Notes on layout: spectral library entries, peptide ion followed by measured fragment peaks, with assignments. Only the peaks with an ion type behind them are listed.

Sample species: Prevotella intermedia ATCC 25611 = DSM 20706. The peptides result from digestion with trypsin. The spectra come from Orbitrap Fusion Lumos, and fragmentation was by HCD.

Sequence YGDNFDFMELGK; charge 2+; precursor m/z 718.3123
• 120.080 : 241 imm F
• 129.102 : 200 y1-18
• 136.075 : 1000 imm Y
• 147.112 : 203 y1
• 204.134 : 261 y2
• 317.217 : 240 y3
• 446.263 : 161 y4
• 724.364 : 287 y6
• 839.394 : 248 y7
• 986.464 : 223 y8
Match confidence: firm

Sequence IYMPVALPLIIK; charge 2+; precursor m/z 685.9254
• 104.052 : 119 imm M
• 136.075 : 186 imm Y
• 169.133 : 211 int PV-28
• 197.128 : 78 int PV
• 249.159 : 775 a2
• 260.196 : 65 y2
• 268.166 : 175 int PVA
• 277.154 : 932 b2
• 324.227 : 95 int LPL
• 381.249 : 117 int PVAL
• 437.311 : 129 int LPLI
• 482.333 : 392 y9^2
• 583.417 : 457 y5
• 591.384 : 117 int PVALPL
• 767.537 : 484 y7
• 866.607 : 212 y8
• 963.659 : 1000 y9
• 1094.703 : 162 y10
Match confidence: firm

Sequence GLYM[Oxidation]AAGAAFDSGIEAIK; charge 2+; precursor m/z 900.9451
• 129.102 : 138 y1-18
• 130.086 : 195 y1-17
• 136.075 : 544 imm Y
• 460.277 : 217 y4
• 488.249 : 232 b5-64
• 559.288 : 198 b6-64
• 717.416 : 302 y7
• 832.436 : 197 y8
• 979.503 : 292 y9
• 1050.545 : 368 y10
• 1121.578 : 198 y11
• 1178.602 : 1000 y12
• 1249.637 : 542 y13
• 1320.668 : 529 y14
Match confidence: firm

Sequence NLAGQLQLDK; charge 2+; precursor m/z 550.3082
• 84.081 : 19 imm K-17
• 86.097 : 154 imm L/I
• 88.040 : 115 imm D
• 101.071 : 28 imm Q
• 129.103 : 70 y1-18
• 130.087 : 34 y1-17
• 147.113 : 93 y1
• 157.134 : 23 int LA-28
• 185.130 : 22 int LA
• 186.088 : 31 int GQ
• 200.140 : 1000 a2
• 211.109 : 41 b2-17
• 228.136 : 398 b2
• 242.151 : 36 int QL
• 257.126 : 60 int AGQ
• 262.141 : 60 y2
• 281.163 : 27 b3-18
• 282.147 : 46 b3-17
• 299.173 : 157 b3
• 370.211 : 62 int QLQ
• 375.226 : 102 y3
• 427.233 : 21 int GQLQ
• 470.266 : 19 int LQLD
• 485.276 : 31 y4-18
• 486.259 : 49 y4-17
• 503.286 : 88 y4
• 616.371 : 134 y5
• 727.400 : 25 y6-17
• 744.429 : 35 y6
• 801.452 : 468 y7
• 855.464 : 32 y8-17
• 872.489 : 916 y8
Match confidence: firm

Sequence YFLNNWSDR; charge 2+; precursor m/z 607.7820
• 86.096 : 82 imm L/I
• 120.080 : 250 imm F
• 136.075 : 577 imm Y
• 175.118 : 164 y1
• 228.134 : 41 int LN
• 229.092 : 19 int NN
• 233.164 : 70 int FL-28
• 261.160 : 20 int FL
• 283.144 : 856 a2
• 290.146 : 25 y2
• 311.139 : 374 b2
• 342.177 : 17 int LNN
• 377.177 : 135 y3
• 424.222 : 29 b3
• 444.203 : 34 y7-17^2
• 452.716 : 15 y7^2
• 546.230 : 19 y4-17
• 563.256 : 149 y4
• 599.270 : 19 prec-17^2
• 660.272 : 39 y5-17
• 677.299 : 225 y5
• 774.316 : 92 y6-17
• 791.341 : 623 y6
• 887.399 : 98 y7-17
• 904.425 : 1000 y7
• 1034.469 : 25 y8-17
• 1051.492 : 200 y8
Match confidence: firm

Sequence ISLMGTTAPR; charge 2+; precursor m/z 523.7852
• 86.096 : 809 imm L/I
• 104.052 : 37 imm M
• 173.127 : 242 a2
• 175.118 : 39 y1
• 183.112 : 89 b2-18
• 201.122 : 286 b2
• 203.102 : 63 int TT
• 217.136 : 138 int LM-28
• 245.130 : 51 int LM
• 255.144 : 69 y2-17
• 272.171 : 55 y2
• 296.196 : 331 b3-18
• 314.206 : 104 b3
• 332.162 : 24 int SLM
• 343.208 : 54 y3
• 358.180 : 33 y7-18^2
• 367.186 : 22 y7^2
• 444.256 : 102 y4
• 545.302 : 122 y5
• 584.313 : 69 y6-18
• 602.324 : 1000 y6
• 715.354 : 34 y7-18
• 733.364 : 673 y7
• 846.448 : 371 y8
• 915.470 : 29 y9-18
• 933.481 : 479 y9
Match confidence: firm